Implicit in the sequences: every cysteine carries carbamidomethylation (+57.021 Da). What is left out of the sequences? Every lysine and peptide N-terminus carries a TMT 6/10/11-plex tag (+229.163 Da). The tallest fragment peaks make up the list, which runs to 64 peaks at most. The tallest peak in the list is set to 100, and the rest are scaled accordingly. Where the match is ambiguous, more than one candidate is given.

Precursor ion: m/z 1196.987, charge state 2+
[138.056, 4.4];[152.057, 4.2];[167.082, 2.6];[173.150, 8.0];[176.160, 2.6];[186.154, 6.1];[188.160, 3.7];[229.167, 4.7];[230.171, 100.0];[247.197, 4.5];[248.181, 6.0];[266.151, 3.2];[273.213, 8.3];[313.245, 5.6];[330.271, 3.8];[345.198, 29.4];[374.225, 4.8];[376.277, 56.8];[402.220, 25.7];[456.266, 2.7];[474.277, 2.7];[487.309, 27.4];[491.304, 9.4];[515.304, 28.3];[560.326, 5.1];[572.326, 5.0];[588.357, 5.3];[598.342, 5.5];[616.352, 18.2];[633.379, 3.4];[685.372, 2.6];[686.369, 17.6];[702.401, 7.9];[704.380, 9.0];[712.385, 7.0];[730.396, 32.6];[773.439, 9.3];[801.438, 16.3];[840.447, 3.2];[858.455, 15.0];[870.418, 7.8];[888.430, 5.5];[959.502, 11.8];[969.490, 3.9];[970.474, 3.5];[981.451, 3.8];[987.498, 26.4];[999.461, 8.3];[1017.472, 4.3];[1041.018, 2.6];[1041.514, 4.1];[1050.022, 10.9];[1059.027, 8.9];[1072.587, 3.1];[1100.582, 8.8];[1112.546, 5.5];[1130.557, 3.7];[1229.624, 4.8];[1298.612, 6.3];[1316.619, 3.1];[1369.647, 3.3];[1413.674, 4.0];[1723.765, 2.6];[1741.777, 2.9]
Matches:
#1 DGLTNAGELES[+79.9663]DS[+79.9663]GS[+79.9663]DK | 0.99
Elemental formula: C82[13C]8H150N21[15N]2O46P3; Monoisotopic mass: 2391.9527 Da; Bond coverage: 12 of 16; Protein: Polycomb complex protein BMI-1 (Bmi1, P25916); Protein positions: 239-255
Ion assignments: tag ion at 230.171, y1 at 376.277, b5 at 730.396, b1 at 345.198, b3 at 515.304, a3 at 487.309, b8 at 987.498, b2 at 402.220, b4 at 616.352, b6 at 801.438, b7 at 858.455, a8 at 959.502, y2 at 491.304, a6 at 773.439, b9 at 1100.582, a5 at 702.401, b5-H2O at 712.385, b4-H2O at 598.342, a4 at 588.357, y3-H3PO4 at 560.326, b10 at 1229.624, a2 at 374.225, b12-H3PO4 at 1413.674, b8-H2O at 969.490, b8-NH3 at 970.474, b7-H2O at 840.447, a9 at 1072.587, y2-NH3 at 474.277

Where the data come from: The biological source of the sample is Mus musculus. Sample details: strain: C57BL/6J; material: pancreatic islets.